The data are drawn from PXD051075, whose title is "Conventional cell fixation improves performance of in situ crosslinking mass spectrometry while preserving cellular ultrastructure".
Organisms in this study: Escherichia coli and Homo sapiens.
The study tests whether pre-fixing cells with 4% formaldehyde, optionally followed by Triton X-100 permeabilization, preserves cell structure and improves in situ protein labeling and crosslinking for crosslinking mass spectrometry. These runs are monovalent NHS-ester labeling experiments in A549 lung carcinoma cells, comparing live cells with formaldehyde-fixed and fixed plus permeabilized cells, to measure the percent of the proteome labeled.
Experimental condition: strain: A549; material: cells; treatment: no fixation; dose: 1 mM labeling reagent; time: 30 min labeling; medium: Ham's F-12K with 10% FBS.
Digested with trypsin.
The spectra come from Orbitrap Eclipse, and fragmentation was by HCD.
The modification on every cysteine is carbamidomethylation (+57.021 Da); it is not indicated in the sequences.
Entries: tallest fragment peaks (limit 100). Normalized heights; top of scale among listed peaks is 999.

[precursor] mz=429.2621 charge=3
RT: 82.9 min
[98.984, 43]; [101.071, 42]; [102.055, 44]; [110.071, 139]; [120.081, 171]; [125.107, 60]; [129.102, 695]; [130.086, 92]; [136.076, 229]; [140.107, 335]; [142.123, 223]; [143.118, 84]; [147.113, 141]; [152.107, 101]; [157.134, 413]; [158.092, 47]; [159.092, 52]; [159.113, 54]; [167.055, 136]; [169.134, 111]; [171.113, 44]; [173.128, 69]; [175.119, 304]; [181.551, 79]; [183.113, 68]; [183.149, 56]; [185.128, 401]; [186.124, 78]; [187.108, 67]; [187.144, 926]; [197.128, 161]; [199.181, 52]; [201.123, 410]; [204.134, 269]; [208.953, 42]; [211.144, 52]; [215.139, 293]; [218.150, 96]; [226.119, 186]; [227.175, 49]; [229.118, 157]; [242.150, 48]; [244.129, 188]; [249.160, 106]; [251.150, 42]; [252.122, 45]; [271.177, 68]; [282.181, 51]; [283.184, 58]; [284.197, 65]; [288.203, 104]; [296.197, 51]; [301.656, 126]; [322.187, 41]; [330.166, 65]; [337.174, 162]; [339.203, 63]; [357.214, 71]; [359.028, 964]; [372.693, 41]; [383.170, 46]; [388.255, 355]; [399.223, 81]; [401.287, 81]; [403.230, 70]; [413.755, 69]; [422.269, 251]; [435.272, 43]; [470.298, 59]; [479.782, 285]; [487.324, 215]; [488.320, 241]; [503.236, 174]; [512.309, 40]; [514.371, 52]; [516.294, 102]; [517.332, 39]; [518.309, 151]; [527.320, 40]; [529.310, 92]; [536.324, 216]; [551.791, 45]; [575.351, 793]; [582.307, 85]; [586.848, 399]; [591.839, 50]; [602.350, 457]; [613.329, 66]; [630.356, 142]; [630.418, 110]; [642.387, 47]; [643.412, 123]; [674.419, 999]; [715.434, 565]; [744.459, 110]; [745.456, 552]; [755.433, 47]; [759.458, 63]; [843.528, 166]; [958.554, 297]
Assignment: LTLDKLDVK[Propionyl]GK (prob. 90%)
Molecular formula: C58H104N14O18; Theoretical neutral mass: 1284.7653 Da; Matched intensity: 37%; Backbone bonds with an ion: 10 of 10; Protein: Phosphoglycerate kinase 1 (PGK1, P00558); Residues whose order the peaks leave open: none
Annotation:
| m/z | ion |
|---|---|
| 129.102 | y1-H2O |
| 130.086 | y1-NH3 |
| 147.113 | y1 |
| 186.124 | y2-H2O |
| 187.108 | y2-NH3 |
| 187.144 | a2 |
| 197.128 | b2-H2O |
| 204.134 | y2 |
| 215.139 | b2 |
| 330.166 | TLD internal |
| 357.214 | LDK internal |
| 388.255 | y3 |
| 399.223 | DVK[Propionyl] internal |
| 413.755 | y7-NH3++ |
| 422.269 | y7++ |
| 470.298 | y4-NH3 |
| 479.782 | y8++ |
| 487.324 | y4 |
| 512.309 | LDVK[Propionyl] internal |
| 527.320 | y9-H2O++ |
| 536.324 | y9++ |
| 586.848 | y10++ |
| 602.350 | y5 |
| 715.434 | y6 |
| 843.528 | y7 |
| 958.554 | y8 |